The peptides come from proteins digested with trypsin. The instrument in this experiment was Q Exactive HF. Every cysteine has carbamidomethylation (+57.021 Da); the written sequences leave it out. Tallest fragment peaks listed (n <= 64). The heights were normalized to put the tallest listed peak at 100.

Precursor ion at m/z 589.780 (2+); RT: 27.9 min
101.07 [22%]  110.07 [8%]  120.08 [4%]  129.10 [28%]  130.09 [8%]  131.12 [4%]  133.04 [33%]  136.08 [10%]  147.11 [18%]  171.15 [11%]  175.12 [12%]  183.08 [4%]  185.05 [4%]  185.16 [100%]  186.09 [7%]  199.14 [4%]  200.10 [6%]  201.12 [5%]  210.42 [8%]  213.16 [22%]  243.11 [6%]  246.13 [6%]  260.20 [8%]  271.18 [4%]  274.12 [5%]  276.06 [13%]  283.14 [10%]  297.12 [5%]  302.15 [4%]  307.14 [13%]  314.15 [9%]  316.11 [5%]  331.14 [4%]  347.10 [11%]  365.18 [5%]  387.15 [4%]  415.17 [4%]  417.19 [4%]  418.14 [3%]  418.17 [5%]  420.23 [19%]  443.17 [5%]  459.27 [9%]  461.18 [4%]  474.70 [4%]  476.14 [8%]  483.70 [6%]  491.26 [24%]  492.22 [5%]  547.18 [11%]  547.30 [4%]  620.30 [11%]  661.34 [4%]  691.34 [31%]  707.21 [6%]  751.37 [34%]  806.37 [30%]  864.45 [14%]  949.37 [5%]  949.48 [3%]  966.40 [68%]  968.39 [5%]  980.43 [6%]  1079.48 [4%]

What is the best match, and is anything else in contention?
1. VICDAEACIK | 0.99

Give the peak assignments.
185.16 a2; 966.40 y8; 133.04 C(cam) immonium; 691.34 y6; 806.37 y7; 129.10 y1-18; 491.26 y4; 213.16 b2; 420.23 y3; 147.11 y1; 276.06 int CD; 347.10 int CDA; 620.30 y5; 476.14 int CDAE; 130.09 y1-17; 260.20 y2; 483.70 y8(2+); 246.13 int IC-28; 274.12 int IC; 949.37 y8-17; 316.11 int DAE; 1079.48 y9; 474.70 y8-18(2+); 387.15 int DAEA

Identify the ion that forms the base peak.
The peak at m/z 185.16 is the ion a2, which here means the first 2 residues (VI), charge 1+, minus CO.

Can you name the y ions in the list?
y1, y2, y3, y4, y5, y6, y7, y8 and y9.

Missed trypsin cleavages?
Count: 0.

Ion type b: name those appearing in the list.
b2.